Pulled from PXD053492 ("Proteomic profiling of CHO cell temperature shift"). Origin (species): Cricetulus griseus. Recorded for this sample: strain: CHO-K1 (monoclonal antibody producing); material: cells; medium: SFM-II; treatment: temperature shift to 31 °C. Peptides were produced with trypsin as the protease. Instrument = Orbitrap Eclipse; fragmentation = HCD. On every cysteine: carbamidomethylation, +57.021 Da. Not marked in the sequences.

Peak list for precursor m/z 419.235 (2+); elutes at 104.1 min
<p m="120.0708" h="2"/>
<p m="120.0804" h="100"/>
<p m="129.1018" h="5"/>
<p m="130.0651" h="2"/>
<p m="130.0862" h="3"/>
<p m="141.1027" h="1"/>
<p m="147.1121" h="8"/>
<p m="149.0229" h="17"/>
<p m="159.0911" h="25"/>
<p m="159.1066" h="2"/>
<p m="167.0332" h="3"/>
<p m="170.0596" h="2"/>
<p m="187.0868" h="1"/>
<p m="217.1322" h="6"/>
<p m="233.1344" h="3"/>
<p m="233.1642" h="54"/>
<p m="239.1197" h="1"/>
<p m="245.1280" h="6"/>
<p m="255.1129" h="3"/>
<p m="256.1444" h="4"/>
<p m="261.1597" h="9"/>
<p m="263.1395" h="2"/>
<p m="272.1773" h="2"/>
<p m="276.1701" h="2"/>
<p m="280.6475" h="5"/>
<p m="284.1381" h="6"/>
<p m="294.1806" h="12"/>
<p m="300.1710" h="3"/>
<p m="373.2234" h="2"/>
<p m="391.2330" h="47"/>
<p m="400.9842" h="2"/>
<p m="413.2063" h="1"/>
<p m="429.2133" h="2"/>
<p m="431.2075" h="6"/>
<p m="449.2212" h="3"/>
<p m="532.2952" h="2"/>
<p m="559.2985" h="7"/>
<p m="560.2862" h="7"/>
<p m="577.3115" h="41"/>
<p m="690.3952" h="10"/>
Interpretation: LFMKGNK
Estimated probability: 70%
Other possibilities: n/a
Observed mass: 836.455 Da
What each peak is: immonium F (120.0804), y1-H2O (129.1018), y1-NH3 (130.0862), y1 (147.1121), a2 (233.1642), b2 (261.1597), b5-NH3²⁺ (280.6475), int. MKGN (431.2075), b5-H2O (559.2985), b5-NH3 (560.2862), b5 (577.3115)